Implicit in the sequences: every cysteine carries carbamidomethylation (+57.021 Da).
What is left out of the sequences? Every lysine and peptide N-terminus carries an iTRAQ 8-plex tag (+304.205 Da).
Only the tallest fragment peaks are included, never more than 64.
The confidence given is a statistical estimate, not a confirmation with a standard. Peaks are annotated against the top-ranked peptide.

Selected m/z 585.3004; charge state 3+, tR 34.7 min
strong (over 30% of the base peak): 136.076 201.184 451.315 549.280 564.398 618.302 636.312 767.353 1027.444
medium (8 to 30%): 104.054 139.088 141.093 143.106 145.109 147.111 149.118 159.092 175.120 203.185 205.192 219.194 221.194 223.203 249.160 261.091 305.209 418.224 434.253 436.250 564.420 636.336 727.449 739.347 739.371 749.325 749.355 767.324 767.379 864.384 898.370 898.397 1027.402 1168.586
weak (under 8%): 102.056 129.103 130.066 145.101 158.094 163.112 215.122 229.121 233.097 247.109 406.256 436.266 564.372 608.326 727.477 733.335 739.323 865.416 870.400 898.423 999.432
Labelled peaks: {"451.315": "y1 +K", "564.398": "y2 +L", "727.477": "y3 +Y", "434.253": "b1 +E", "549.280": "b2 +D", "636.312": "b3 +S", "767.353": "b4 +M", "898.397": "b5 +M", "1027.444": "b6 +E", "618.302": "b3-H2O", "749.355": "b4-H2O", "406.256": "a1", "608.326": "a3", "870.400": "a5", "233.097": "ME-CO internal", "261.091": "ME internal", "102.056": "immonium E", "104.054": "immonium M", "136.076": "immonium Y", "305.209": "cleaved tag"}
Interpretation: EDSMMEYLK
P(correct): 99%
Modified residues: only the fixed ones | Chemical formula: C62[13C]14H124N16[15N]2O24S2 | Calculated monoisotopic mass: 1752.8888 Da | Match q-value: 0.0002 | Species: Felis catus | Neutral mass: 1752.879 Da | Order taken from the database: none

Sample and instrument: Origin (species): Felis catus. The sample: time: 7 days post-infection. Protease used: trypsin. Tandem mass spectra were obtained on TripleTOF 5600.